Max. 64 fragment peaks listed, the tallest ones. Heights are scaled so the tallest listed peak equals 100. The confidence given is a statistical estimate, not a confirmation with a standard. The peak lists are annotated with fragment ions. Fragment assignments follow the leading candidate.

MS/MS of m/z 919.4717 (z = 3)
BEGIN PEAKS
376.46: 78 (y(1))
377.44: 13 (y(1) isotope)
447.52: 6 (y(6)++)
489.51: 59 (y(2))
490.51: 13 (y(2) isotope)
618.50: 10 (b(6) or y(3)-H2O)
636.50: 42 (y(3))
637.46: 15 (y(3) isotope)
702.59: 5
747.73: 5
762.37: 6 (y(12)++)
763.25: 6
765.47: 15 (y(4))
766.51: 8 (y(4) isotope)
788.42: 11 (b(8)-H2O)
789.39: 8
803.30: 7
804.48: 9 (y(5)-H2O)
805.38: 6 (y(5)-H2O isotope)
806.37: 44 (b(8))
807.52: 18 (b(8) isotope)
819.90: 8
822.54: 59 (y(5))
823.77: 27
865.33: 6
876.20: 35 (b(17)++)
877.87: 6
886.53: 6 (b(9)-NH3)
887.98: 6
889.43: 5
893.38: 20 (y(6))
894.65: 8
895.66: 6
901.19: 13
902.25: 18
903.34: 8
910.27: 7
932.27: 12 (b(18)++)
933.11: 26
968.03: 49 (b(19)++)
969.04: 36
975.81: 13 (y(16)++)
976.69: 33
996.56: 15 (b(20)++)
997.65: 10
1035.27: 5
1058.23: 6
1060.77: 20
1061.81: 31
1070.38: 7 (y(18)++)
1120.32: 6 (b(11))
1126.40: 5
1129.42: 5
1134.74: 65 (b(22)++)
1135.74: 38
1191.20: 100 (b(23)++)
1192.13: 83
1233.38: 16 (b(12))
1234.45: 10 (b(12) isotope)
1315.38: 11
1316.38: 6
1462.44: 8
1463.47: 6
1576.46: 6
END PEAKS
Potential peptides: {"GQGVYLGMPGC(+57.02)LPAYDALAGEFIK(+229.16)": "99%"}
Mods: carbamidomethylation on C11 and a TMT 6/10/11-plex tag on K24
Monoisotopic mass: 2755.3916 Da
Error: +0.6 ppm
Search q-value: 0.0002
Stretches of unproven order: G1-L6, G7-M8, P9-C11, P13-A17

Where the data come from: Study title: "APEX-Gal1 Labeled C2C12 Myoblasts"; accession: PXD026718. The sample derives from Mus musculus. Lysate methanol-precipitated, dissolved in urea, reduced with TCEP, alkylated with iodoacetamide, biotinylated proteins enriched on streptavidin beads, trypsin digested, TMT labeled and pooled; EASY PepMap RSLC C18 nanoLC on Orbitrap Fusion Tribrid. Recorded for this sample: strain: C2C12; material: myoblast cells; treatment: APEX-galectin-1 proximity labeling; extract: streptavidin enrichment of biotinylated proteins. Enzyme used for proteolysis: trypsin. Recorded with CID fragmentation (instrument: Orbitrap Fusion). Fragment masses are of low resolution, good to about 0.5 m/z.